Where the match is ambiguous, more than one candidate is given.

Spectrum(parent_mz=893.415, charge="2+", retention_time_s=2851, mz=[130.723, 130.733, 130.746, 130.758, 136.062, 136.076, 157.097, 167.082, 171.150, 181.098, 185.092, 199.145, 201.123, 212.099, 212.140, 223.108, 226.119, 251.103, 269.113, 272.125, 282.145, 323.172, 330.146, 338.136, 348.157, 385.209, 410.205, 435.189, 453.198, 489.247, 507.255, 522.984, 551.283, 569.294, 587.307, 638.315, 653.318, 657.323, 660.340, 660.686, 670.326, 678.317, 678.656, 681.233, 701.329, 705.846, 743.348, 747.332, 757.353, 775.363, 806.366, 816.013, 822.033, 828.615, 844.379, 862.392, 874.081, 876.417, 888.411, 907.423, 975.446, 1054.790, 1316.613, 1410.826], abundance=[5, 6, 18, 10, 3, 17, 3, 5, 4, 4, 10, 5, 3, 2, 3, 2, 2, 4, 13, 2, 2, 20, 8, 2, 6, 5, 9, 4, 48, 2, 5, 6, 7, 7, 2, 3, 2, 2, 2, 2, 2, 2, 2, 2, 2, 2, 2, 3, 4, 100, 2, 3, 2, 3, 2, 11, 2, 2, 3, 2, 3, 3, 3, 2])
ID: TSTPTVSSYSPPQPSYS (90%)
Intensity explained: 70%
Cleavages seen: 6 of 16
From protein: Heterogeneous nuclear ribonucleoprotein U-like protein 1 (HNRNPUL1, Q9BUJ2)
Species: Homo sapiens
Measured neutral mass: 1784.815 Da
Order not shown by the fragments: T1-V6, S7-Y9, P12-Q13, P14-S15, Y16-S17
Fragment annotation: imm Y at 136.076, internal SP-CO at 157.097, internal SP-H2O at 167.082, internal SP at 185.092, internal TV at 201.123, internal PQ at 226.119, y2-H2O at 251.103, y2 at 269.113, b3-H2O at 272.125, internal SPP at 282.145, internal PPQ at 323.172, internal YSP-H2O at 330.146, y3-H2O at 338.136, internal YSP at 348.157, internal PTVS at 385.209, internal SPPQ at 410.205, y4-H2O at 435.189, y4 at 453.198, internal PPQPS at 507.255, b6-H2O at 569.294, b6 at 587.307, y6 at 678.317, b8-H2O at 743.348, y7-H2O at 757.353, y7 at 775.363, y8-H2O at 844.379, y8 at 862.392, b13-NH3 at 1316.613

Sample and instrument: Sample: Homo sapiens. The study profiles MHC class I-presented peptides of human induced pluripotent stem cells to find pluripotency-associated peptides that could serve as shared tumor-specific antigens. Three iPSC lines were analysed either untreated or after interferon gamma treatment to raise MHC-I levels, each in two technical injections. Experimental condition: strain: Fibro-iPSC; material: cells; treatment: untreated; extract: MHC class I immunoprecipitation (W6/32). These are peptides measured without any protease digest. Recorded on Q Exactive HF.